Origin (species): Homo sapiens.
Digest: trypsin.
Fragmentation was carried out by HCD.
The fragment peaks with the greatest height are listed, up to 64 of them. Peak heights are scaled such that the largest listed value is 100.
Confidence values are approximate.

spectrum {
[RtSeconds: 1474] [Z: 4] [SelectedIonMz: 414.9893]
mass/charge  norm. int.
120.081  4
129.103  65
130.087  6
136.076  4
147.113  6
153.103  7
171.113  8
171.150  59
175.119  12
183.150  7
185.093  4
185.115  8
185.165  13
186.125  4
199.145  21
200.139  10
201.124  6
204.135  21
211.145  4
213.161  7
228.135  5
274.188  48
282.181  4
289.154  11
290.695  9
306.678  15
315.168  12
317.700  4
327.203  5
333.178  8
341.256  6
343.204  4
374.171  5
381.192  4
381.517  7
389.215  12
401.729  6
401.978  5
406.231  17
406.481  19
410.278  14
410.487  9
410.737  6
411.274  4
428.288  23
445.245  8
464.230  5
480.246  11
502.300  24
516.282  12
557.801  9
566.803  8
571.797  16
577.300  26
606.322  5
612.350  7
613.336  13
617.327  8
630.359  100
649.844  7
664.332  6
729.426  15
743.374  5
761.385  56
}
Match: KVLSPTAAKPSPFEGK - 99%
Elemental formula: C76H125N19O22; Theoretical neutral mass: 1655.9247 Da; Precursor mass error: +2.1 ppm; Organism: Homo sapiens; Precursor neutral mass: 1655.928 Da; Order not shown by the fragments: K1-L3
Matched peaks: 120.081 imm(F), 129.103 y1-H2O, 130.087 y1-NH3, 147.113 y1, 186.125 y2-H2O, 204.135 y2, 211.145 b2-NH3, 289.154 y5++, 315.168 y3-H2O, 333.178 y3, 341.256 b3, 374.171 int(PFE), 381.192 y7++, 410.278 b4-H2O, 410.487 parent-H2O++++, 410.737 parent-NH3++++, 428.288 b4, 445.245 y8++, 480.246 y4, 516.282 y10++, 557.801 y11-H2O++, 566.803 y11++, 577.300 y5, 606.322 y12-H2O++, 649.844 y13-H2O++, 664.332 y6, 743.374 y7-H2O, 761.385 y7